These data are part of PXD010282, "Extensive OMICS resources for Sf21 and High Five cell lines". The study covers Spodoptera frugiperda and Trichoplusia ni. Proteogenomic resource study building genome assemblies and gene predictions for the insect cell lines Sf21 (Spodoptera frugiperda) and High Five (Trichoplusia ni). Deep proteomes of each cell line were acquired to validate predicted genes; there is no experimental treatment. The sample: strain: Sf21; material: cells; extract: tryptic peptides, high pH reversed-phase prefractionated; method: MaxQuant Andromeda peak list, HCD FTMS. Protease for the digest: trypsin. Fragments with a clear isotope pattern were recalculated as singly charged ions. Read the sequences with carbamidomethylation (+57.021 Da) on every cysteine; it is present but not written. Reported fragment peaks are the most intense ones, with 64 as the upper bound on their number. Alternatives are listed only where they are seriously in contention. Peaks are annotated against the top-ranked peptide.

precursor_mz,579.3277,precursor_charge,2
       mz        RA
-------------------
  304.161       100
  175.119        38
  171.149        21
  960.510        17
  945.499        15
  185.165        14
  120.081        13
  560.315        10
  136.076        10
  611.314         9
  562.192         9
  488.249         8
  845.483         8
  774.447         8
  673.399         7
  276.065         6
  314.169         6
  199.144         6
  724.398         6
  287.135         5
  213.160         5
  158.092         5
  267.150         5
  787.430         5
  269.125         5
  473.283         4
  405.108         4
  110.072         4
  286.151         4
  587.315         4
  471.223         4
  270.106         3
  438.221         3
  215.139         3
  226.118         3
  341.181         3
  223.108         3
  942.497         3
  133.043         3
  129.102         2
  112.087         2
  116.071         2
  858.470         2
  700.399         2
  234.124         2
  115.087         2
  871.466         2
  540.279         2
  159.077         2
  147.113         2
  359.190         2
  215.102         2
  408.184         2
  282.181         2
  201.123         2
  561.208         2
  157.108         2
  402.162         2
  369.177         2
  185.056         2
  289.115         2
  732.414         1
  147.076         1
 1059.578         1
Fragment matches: R-NH3 immonium (112.087) | y1-H2O (157.108) | y1-NH3 (158.092) | internal SA (159.077) | y1 (175.119) | a2 (185.165) | internal SL (201.123) | b2 (213.160) | b3-H2O (282.181) | y2-H2O (286.151) | y2-NH3 (287.135) | y2 (304.161) | internal SASL (359.190) | y4-NH3 (471.223) | y4 (488.249) | y5 (587.315) | y6 (700.399) | y7 (787.430) | y8 (858.470) | y9 (945.499)
Sequence: IVSASLVPSER - very high, 99%
Formula: C50H88N14O17
Calculated mass: 1156.6452 Da
Precursor mass error: -3.7 ppm
Cleavages seen: 8 of 10
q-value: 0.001
From protein: Trafficking protein particle complex subunit 10 (LOC118278177, A0A9R0DH77)
Observed mass: 1156.641 Da
Order not shown by the fragments: I1-V2, P8-S9